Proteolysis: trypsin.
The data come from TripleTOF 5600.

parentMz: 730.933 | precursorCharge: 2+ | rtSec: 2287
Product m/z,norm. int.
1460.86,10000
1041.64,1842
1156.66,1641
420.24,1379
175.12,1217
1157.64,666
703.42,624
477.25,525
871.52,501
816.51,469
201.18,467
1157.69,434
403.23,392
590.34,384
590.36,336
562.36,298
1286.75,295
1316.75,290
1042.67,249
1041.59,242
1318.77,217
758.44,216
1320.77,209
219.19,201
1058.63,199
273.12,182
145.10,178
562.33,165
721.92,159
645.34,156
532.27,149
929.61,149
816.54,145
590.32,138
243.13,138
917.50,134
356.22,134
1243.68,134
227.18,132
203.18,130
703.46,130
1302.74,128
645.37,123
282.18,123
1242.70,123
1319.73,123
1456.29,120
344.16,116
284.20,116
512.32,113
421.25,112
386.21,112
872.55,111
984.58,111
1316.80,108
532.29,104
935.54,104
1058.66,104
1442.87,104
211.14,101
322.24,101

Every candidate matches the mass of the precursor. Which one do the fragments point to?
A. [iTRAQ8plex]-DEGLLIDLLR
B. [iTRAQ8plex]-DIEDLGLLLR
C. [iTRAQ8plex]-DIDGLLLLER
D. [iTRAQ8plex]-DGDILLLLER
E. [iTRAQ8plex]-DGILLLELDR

Option E. Counting the matched b and y ions gives 4 for A, 4 for B, 5 for C, 6 for D and 15 for E.

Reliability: almost certain
Annotation: precursor = 1460.86 | y9 = 1041.64 | b1 = 420.24 | y1 = 175.12 | b4 = 703.42 | b2 = 477.25 | y7 = 871.52 | b5 = 816.51 | y3 = 403.23 | b3 = 590.34 | a3 = 562.36 | b9 = 1286.75 | y6 = 758.44 | b7 = 1058.63 | y2-NH3 = 273.12 | precursor-H2O^2 = 721.92 | y4 = 532.27 | b6 = 929.61 | LLE internal = 356.22 | y5 = 645.37 | GIL internal = 284.20 | y9-H2O^2 = 512.32 | y8 = 984.58